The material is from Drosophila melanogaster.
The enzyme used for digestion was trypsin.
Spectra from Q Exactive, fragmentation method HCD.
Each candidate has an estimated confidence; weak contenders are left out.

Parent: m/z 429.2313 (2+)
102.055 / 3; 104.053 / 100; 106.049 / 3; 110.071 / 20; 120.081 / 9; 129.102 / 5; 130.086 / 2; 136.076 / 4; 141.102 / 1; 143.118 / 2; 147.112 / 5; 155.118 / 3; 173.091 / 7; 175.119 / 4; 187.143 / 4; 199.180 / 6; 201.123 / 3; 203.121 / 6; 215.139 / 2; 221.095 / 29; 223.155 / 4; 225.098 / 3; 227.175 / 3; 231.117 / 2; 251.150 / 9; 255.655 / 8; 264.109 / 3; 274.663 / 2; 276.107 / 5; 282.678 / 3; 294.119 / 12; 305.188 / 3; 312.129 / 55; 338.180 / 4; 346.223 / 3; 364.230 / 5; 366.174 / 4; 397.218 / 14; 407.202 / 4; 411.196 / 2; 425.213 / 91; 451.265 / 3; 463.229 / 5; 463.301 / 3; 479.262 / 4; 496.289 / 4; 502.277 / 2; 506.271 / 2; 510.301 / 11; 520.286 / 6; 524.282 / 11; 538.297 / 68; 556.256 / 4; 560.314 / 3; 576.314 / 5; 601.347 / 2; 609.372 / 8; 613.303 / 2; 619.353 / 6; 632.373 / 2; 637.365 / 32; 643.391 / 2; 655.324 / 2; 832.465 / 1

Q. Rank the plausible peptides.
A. SSHLIVMA
Posterior probability: 90%
Competing matches: none in contention

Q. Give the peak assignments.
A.
ion	m/z
imm(M)	104.053
imm(H)	110.071
LI-CO internal	199.180
VM-CO internal	203.121
y2	221.095
HL-CO internal	223.155
SH internal	225.098
LI internal	227.175
VM internal	231.117
HL internal	251.150
b3-H2O	294.119
b3	312.129
SHL internal	338.180
HLI internal	364.230
a4	397.218
b4-H2O	407.202
b4	425.213
SHLI internal	451.265
HLIV internal	463.301
a5	510.301
b5-H2O	520.286
b5	538.297
a6	609.372
b6-H2O	619.353
b6	637.365

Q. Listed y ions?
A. y2.

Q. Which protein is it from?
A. Transitional endoplasmic reticulum ATPase TER94 (TER94, Q7KN62), residues 335 to 342; the same sequence is also encoded elsewhere (other genes: 1).

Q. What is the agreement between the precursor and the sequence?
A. m/z calculated: 429.2311. Resulting error: +0.4 ppm.

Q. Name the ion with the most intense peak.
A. The m/z 104.053 peak is imm(M), meaning the immonium ion of methionine.